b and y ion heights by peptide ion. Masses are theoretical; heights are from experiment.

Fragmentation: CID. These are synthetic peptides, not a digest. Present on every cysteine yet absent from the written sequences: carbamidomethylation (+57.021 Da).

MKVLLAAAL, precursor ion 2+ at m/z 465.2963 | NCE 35
132.1019=31 y1
203.1390=123 y2
260.1427=109 b2
274.1761=85 y3
345.2133=186 y4
359.2112=124 b3
364.2304=41 b7(2+)
399.7489=1000 b8(2+)
399.7760=1000 y8(2+)
458.2973=211 y5
472.2952=201 b4
571.3813=143 y6
585.3793=273 b5
656.4164=234 b6
670.4498=559 y7
727.4535=221 b7
798.4906=539 b8
798.5447=539 y8

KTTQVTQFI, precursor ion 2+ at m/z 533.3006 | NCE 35
230.1317=138 b4(2+)
230.1499=138 b2
279.1703=714 y2
330.1898=8 b6(2+)
331.1976=40 b3
394.2191=29 b7(2+)
407.2289=156 y3
459.2562=256 b4
467.7533=575 b8(2+)
508.2766=738 y4
558.3246=894 b5
607.3450=155 y5
659.3723=250 b6
735.4036=45 y6
787.4308=1000 b7
836.4512=47 y7
934.4993=294 b8
937.4989=4 y8

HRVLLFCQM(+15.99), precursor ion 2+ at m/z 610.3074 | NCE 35
294.1118=231 y2
294.1673=231 b2
310.2056=3 b5(2+)
383.7398=18 b6(2+)
393.2357=61 b3
454.1425=335 y3
463.7551=81 b7(2+)
506.3198=384 b4
527.7844=456 b8(2+)
601.2109=1000 y4
619.4039=427 b5
714.2949=191 y5
766.4722=541 b6
827.3790=45 y6
926.4474=192 y7
926.5029=192 b7
1054.5615=184 b8
1082.5486=23 y8

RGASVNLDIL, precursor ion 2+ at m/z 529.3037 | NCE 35
214.1299=1 b2
236.1373=1 b5(2+)
245.1860=46 y2
285.1670=5 b3
293.1588=1 b6(2+)
349.7008=20 b7(2+)
360.2129=18 y3
372.1990=4 b4
407.2143=235 b8(2+)
463.7563=1000 b9(2+)
471.2674=34 b5
473.2970=13 y4
585.3104=35 b6
587.3399=16 y5
686.4083=3 y6
698.3944=73 b7
773.4404=2 y7
813.4213=496 b8
844.4775=1 y8
901.4989=1 y9
926.5054=146 b9

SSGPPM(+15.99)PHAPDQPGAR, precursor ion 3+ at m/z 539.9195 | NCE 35
175.0713=38 b2
175.1190=38 y1
200.6188=4 y4(2+)
232.0928=6 b3
303.1775=3 y3
322.1616=1 y6(2+)
329.1456=15 b4
370.6879=26 y7(2+)
400.2303=28 y4
404.1763=3 b8(2+)
406.2065=24 y8(2+)
426.1983=10 b5
439.6949=18 b9(2+)
474.7359=15 y9(2+)
523.2623=170 y10(2+)
528.2889=272 y5
573.2337=30 b6
596.7800=27 y11(2+)
609.7640=13 b12(2+)
643.3158=7 y6
645.3064=268 y12(2+)
658.2904=7 b13(2+)
670.2865=28 b7
693.8328=376 y13(2+)
722.3197=1000 b15(2+)
722.3435=1000 y14(2+)
740.3686=53 y7
765.8596=35 y15(2+)
807.3454=13 b8
811.4057=12 y8
878.3825=12 b9
975.4353=1 b10
1045.5173=4 y10
1090.4623=1 b11

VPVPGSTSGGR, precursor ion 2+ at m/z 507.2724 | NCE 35
175.1190=6 y1
197.1284=190 b2
232.1404=1 y2
239.1244=1 y5(2+)
282.6404=1 y6(2+)
289.1619=7 y3
296.1969=223 b3
311.1512=4 y7(2+)
359.6776=224 y8(2+)
376.1939=10 y4
393.2496=12 b4
409.2118=173 y9(2+)
457.7382=120 y10(2+)
477.2416=6 y5
537.3031=5 b6
564.2736=10 y6
621.2951=28 y7
638.3508=6 b7
718.3478=1000 y8
725.3828=5 b8
782.4043=2 b9
817.4163=107 y9
839.4258=5 b10
914.4690=13 y10

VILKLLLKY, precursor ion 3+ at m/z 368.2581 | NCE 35
182.0812=13 y1
212.1337=3 y3(2+)
213.1598=87 b2
227.6730=5 b4(2+)
268.6758=3 y4(2+)
284.2151=2 b5(2+)
310.1761=6 y2
325.2178=12 y5(2+)
326.2438=2 b3
340.7571=8 b6(2+)
389.2653=16 y6(2+)
397.2991=1 b7(2+)
423.2602=30 y3
445.8073=1000 y7(2+)
454.3388=3 b4
461.3466=1 b8(2+)
502.3493=305 y8(2+)
536.3442=12 y4
567.4229=5 b5
649.4283=27 y5
680.5069=1 b6
777.5233=3 y6
793.5910=1 b7
890.6074=1 y7

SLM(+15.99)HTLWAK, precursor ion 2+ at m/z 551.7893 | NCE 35
201.1234=112 b2
218.1499=120 y2
243.1125=95 b4(2+)
348.1588=228 b3
350.1783=65 b6(2+)
378.2136=65 y6(2+)
404.2292=167 y3
443.2180=201 b7(2+)
451.7313=1000 y7(2+)
485.2177=99 b4
508.2733=657 y8(2+)
517.3133=165 y4
586.2654=148 b5
618.3610=213 y5
699.3494=87 b6
755.4199=672 y6
885.4287=244 b7
902.4553=236 y7
956.4658=237 b8

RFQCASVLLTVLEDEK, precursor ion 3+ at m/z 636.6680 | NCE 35
196.0948=1 y3(2+)
276.1554=116 y2
304.1768=4 b2
317.1581=3 y5(2+)
332.1552=4 b5(2+)
366.6924=37 y6(2+)
375.6712=22 b6(2+)
391.1823=275 y3
417.2162=21 y7(2+)
425.2054=53 b7(2+)
432.2354=23 b3
473.7582=57 y8(2+)
481.7475=280 b8(2+)
520.2249=561 y4
530.3002=66 y9(2+)
538.2895=365 b9(2+)
579.8345=852 y10(2+)
588.8134=507 b10(2+)
592.2661=54 b4
633.3090=2 y5
638.3475=1 b11(2+)
658.8690=6 y12(2+)
663.3032=34 b5
694.8896=1000 b12(2+)
732.3774=316 y6
738.8843=9 y13(2+)
750.3351=127 b6
802.9136=8 y14(2+)
816.9243=70 b14(2+)
833.4251=389 y7
849.4036=198 b7
876.4478=8 y15(2+)
881.4456=223 b15(2+)
946.5092=129 y8
962.4877=134 b8
1059.5933=45 y9
1075.5717=34 b9
1158.6616=40 y10
1176.6194=5 b10
1245.6936=2 y11
1275.6877=6 b11
1316.7307=2 y12
1388.7719=1 b12

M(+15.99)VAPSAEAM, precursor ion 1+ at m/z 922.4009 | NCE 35
318.1482=31 b3
350.1380=5 y3
415.2010=3 b4
421.1751=6 y4
502.2330=23 b5
508.2072=5 y5
573.2701=97 b6
605.2599=1000 y6
676.2971=356 y7
702.3127=298 b7
773.3498=389 b8
775.3655=5 y8